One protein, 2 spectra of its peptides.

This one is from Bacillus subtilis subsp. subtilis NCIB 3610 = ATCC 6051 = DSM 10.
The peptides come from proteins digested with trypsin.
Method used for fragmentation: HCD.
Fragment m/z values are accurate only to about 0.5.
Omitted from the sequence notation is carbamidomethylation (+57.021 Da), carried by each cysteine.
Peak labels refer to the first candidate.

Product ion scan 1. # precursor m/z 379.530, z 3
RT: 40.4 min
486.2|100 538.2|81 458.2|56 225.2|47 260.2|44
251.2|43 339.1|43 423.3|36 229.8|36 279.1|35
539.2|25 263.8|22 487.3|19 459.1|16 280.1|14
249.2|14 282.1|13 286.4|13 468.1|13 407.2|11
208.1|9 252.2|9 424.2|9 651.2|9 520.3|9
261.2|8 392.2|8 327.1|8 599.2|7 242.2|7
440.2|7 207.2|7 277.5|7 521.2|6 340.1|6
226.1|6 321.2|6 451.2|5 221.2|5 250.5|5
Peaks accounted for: 260.2 [y2 +LK] | 423.3 [y3 +Y] | 538.2 [y4 +D] | 225.2 [b2 +SH] | 282.1 [b3 +G] | 339.1 [b4 +G] | 486.2 [b5 +F] | 599.2 [b6 +L] | 242.2 [y2-H2O] | 520.3 [y4-H2O] | 207.2 [b2-H2O] | 321.2 [b4-H2O] | 424.2 [y3 isotope] | 487.3 [b5 isotope] | 539.2 [y4 isotope]
ID: SHGGFLDYLK (confidence 99%)

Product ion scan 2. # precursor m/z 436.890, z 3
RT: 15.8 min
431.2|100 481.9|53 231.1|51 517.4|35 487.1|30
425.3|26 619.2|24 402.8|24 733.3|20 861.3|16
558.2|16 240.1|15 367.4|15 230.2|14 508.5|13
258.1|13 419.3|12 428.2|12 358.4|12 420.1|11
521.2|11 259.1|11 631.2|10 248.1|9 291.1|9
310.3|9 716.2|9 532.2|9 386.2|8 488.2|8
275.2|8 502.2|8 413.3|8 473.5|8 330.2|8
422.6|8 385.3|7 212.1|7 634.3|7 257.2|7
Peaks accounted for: 275.2 [y2 +KK] | 532.2 [y4 +EQ] | 619.2 [y5 +S] | 310.3 [y5^2] | 733.3 [y6 +N] | 367.4 [y6^2] | 402.8 [y7^2 +A] | 861.3 [y8 +G] | 431.2 [y8^2] | 481.9 [y9^2 +T] | 517.4 [y10^2 +A] | 257.2 [y2-H2O] | 716.2 [y6-NH3] | 487.1 [b5-H2O] | 558.2 [b6-H2O] | 248.1 [a2] | 258.1 [y2-NH3 or b2-H2O]
ID: QFATGANSEQKK (confidence 99%)

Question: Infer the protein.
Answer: 5-methyltetrahydropteroyltriglutamate--homocysteine methyltransferase (metE, P80877).

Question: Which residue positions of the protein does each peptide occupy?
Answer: QFATGANSEQKK (387-398), SHGGFLDYLK (673-682).

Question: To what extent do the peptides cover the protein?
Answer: A total of 22 of 762 residues (3%).